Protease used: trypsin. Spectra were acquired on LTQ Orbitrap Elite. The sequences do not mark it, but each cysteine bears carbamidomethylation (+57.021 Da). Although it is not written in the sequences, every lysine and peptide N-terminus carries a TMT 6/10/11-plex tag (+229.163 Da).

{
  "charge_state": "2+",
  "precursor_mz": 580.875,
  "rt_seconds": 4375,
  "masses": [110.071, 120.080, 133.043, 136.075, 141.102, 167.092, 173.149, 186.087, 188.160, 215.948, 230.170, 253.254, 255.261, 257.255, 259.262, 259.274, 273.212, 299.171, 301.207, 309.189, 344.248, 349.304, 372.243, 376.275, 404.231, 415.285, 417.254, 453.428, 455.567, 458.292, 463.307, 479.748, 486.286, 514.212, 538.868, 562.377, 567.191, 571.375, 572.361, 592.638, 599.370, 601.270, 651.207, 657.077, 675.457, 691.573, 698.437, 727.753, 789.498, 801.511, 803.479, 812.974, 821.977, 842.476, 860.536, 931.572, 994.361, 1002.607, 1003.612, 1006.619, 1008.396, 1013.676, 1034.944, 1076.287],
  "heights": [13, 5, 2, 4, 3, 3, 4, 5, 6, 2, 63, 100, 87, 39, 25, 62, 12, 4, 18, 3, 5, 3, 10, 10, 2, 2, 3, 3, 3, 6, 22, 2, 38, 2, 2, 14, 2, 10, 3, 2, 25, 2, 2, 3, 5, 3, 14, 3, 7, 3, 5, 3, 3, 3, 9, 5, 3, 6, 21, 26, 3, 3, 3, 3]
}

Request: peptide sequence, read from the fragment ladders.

The precursor at m/z 580.875, charge 2+, has a neutral mass of 1159.735 Da.

y series, reading in from the C-terminus, initial value water plus a proton (19.018):
y1 376.275: +357.257 = K(+229.16)
y2 463.307: +87.032 = S
y3 562.377: +99.070 = V
y4 675.457: +113.080 = L/I
y5 789.498: +114.041 = N
y6 860.536: +71.038 = A
Remainder from the last y ion to MH+: 300.21 = A with the terminal +229.16

b series, N-terminal end first, starting from the mass of a proton (1.007):
b1 301.207: +300.200 = A with the terminal +229.16
b2 372.243: +71.036 = A
b3 486.286: +114.043 = N
b4 599.370: +113.084 = L/I
b5 698.437: +99.067 = V
Last b ion to whole peptide (MH+, less water): 444.30 = perhaps K(+229.16) + S (order unknown)

Peptide: AANIVSK | calculated mass: 1159.733 Da. The mass differences alone cannot distinguish L from I.

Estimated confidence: near certain
Peaks accounted for: 230.17 [tag ion], 486.29 [b3+], 599.37 [b4+], 463.31 [y2+], 301.21 [b1+], 698.44 [b5+], 562.38 [y3+], 273.21 [a1+], 372.24 [b2+], 376.28 [y1+], 571.38 [a4+], 860.54 [y6+], 789.50 [y5+], 458.29 [a3+], 675.46 [y4+], 344.25 [a2+], 299.17 [ANI internal], 572.36 [p-NH3++]